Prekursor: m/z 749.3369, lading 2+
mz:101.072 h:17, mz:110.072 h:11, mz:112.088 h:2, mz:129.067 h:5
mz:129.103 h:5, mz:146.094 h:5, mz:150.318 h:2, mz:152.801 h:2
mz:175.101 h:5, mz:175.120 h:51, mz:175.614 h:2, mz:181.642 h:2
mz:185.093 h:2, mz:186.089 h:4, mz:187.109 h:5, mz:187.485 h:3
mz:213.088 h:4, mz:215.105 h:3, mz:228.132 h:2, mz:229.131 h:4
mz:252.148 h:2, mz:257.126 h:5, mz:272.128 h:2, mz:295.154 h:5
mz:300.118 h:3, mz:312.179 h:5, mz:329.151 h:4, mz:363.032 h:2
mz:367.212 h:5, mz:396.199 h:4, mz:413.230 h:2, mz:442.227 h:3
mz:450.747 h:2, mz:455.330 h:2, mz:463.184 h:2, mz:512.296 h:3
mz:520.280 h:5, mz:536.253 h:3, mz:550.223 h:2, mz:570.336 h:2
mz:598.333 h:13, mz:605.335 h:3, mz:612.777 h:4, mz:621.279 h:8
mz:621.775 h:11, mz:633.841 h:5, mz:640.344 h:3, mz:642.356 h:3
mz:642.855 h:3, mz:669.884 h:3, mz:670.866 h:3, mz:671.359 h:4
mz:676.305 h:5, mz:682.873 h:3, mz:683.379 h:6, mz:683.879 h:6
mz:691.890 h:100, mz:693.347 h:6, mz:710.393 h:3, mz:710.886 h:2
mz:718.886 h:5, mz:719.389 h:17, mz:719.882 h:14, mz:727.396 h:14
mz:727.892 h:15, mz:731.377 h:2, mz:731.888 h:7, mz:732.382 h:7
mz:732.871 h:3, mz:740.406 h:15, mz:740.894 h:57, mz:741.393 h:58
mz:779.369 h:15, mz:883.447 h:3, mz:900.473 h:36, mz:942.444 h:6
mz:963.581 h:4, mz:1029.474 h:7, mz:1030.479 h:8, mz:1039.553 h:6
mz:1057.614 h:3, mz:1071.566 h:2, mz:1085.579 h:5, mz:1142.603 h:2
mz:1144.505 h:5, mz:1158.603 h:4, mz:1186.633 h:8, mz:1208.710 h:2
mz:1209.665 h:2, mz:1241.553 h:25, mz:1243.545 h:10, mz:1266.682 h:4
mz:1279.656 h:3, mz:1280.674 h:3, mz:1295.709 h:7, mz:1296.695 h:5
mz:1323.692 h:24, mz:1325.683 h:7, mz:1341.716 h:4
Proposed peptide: AGQPDSYSPAYGER (confidence 99%)
PTMs: none; Chemical formula: C64H92N18O24; Precursor error: +4.0 ppm; Share of listed intensity explained: 21%; Cleavages seen: 7 of 13; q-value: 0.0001; Protein: Glycosyltransferase family 36 (DEACI_2088, A0A8S0WYD3); Residues: 224-237; Taxon: Acididesulfobacillus acetoxydans; Order not fixed by the main ion series: A1-G2, S8-E13
Peak annotations: {"a2": 101.07, "imm. R-NH3": 112.09, "b2": 129.07, "y1": 175.12, "a3": 229.13, "b3": 257.13, "y11++": 621.28, "y11++ isotope": 621.78, "y12-H2O++": 676.31, "y7": 779.37, "y8": 942.44, "y9": 1029.47, "y9 isotope": 1030.48, "y10": 1144.51, "y11": 1241.55}
Probably mixed in: DVGGLRPYQVTHR (2+), giving b2 215.11, b3 272.13, y2 312.18, b4 329.15, y3 413.23, y4 512.30, b6 598.33, y7 900.47, b10 1085.58, b11 1186.63, b12 1323.69

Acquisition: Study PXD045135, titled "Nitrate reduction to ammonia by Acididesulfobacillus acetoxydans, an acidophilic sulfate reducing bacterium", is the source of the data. The analysed material came from Acididesulfobacillus acetoxydans. Conditions of this sample: strain: DSM 29876; material: cells; medium: anoxic basal medium with glycerol and yeast extract; time: mid-exponential phase; treatment: nitrate as electron acceptor (20 mM nitrate). The protease here was trypsin. Run on Orbitrap Exploris 480, fragmented with HCD.